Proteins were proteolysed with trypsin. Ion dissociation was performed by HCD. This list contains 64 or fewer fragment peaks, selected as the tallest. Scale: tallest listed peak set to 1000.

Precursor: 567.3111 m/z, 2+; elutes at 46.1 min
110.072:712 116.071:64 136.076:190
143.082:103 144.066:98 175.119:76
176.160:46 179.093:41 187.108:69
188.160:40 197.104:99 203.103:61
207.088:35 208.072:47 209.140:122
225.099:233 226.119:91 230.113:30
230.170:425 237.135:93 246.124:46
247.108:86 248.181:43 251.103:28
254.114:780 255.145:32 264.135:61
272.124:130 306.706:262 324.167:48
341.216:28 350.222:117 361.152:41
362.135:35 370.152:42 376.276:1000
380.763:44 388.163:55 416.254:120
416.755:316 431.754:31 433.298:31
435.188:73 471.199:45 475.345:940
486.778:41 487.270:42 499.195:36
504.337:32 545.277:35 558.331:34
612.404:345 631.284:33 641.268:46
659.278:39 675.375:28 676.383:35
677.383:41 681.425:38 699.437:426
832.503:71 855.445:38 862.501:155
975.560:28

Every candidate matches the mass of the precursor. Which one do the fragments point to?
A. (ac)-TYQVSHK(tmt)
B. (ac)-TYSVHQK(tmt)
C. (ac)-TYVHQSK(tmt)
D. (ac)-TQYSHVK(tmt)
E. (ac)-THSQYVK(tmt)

It's D: (ac)-TQYSHVK(tmt). b and y ions matched to peaks: 5 for A, 3 for B, 2 for C, 11 for D and 4 for E.

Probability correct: 0.99
Marked peaks: y1 = 376.276, y2 = 475.345, y3 = 612.404, y4 = 699.437, y4 2+ = 350.222, y5 = 862.501, y5 2+ = 431.754, b1 = 144.066, b2 = 272.124, b3 = 435.188, b5 = 659.278, y4-H2O = 681.425, y4-H2O 2+ = 341.216, y6-H2O 2+ = 486.778, y6-NH3 2+ = 487.270, b2-H2O = 254.114, b5-H2O = 641.268, a1 = 116.071, a5 = 631.284, internal SH-CO = 197.104, internal SH-H2O = 207.088, internal HV-CO = 209.140, internal SH = 225.099, internal HV = 237.135, internal YS = 251.103, internal SHV = 324.167, internal YSH-H2O = 370.152, internal YSH = 388.163, H immonium = 110.072, Y immonium = 136.076, intact tag = 230.170